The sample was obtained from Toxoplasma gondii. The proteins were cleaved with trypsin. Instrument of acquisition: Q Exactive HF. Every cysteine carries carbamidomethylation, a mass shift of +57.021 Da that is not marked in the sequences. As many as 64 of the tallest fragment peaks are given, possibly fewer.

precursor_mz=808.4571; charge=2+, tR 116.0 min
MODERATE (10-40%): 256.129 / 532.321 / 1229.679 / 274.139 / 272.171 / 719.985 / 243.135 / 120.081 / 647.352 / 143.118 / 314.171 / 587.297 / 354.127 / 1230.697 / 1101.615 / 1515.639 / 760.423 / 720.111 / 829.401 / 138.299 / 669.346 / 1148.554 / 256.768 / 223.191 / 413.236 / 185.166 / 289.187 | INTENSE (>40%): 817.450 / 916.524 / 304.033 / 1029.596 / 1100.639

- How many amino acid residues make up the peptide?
  15 amino acid residues.

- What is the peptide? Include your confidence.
  SSVLEAIVGLDFLPR, 0.99

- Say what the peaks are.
  272.17 [y2]; 532.32 [y4]; 647.35 [y5]; 760.42 [y6]; 817.45 [y7]; 916.52 [y8]; 1029.60 [y9]; 1100.64 [y10]; 1229.68 [y11]; 274.14 [b3]; 587.30 [b6]; 256.13 [b3-H2O]; 243.14 [int LE]; 314.17 [int LEA]; 413.24 [int VLEA]; 120.08 [immonium F]